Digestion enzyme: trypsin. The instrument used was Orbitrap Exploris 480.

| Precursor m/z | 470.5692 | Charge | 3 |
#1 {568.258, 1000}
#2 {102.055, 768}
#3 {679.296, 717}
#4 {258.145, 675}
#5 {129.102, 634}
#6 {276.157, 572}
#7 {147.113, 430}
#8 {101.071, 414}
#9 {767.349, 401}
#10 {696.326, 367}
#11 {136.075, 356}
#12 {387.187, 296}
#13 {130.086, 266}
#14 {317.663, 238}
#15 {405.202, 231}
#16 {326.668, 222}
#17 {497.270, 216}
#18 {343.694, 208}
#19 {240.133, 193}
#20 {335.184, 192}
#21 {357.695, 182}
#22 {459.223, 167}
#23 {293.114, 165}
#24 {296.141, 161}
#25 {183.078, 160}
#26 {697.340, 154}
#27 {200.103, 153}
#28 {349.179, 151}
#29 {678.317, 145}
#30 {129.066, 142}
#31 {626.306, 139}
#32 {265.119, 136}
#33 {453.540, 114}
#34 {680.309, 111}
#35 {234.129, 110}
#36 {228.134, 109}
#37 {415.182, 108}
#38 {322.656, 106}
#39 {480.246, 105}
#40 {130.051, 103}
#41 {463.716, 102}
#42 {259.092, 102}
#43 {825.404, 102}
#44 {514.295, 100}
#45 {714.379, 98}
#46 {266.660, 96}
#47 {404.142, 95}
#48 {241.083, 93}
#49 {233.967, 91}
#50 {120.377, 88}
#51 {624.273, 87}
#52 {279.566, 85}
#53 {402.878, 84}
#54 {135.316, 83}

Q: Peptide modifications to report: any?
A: None to report.

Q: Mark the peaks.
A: 101.071 Q immonium, 102.055 E immonium, 129.102 b2++, 130.086 y1-NH3, 136.075 Y immonium, 147.113 y1, 200.103 internal-QA, 241.083 internal-EE-H2O, 258.145 b4++, 259.092 internal-EE, 265.119 internal-YE-CO, 276.157 y2, 293.114 internal-YE, 349.179 b6-NH3++, 357.695 b6++, 387.187 y3-H2O, 405.202 y3, 497.270 b4-H2O, 568.258 y4, 626.306 b5-NH3, 678.317 y5-H2O, 679.296 y5-NH3, 696.326 y5, 697.340 b6-NH3, 714.379 b6, 767.349 y6, 825.404 b7-NH3

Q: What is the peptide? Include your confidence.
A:
* KKEEQAQYEEK (99%)

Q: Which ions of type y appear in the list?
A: y1, y2, y3, y4, y5 and y6.

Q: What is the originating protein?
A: ATP synthase subunit e, mitochondrial (TIM11, P81449), residues 32 to 42.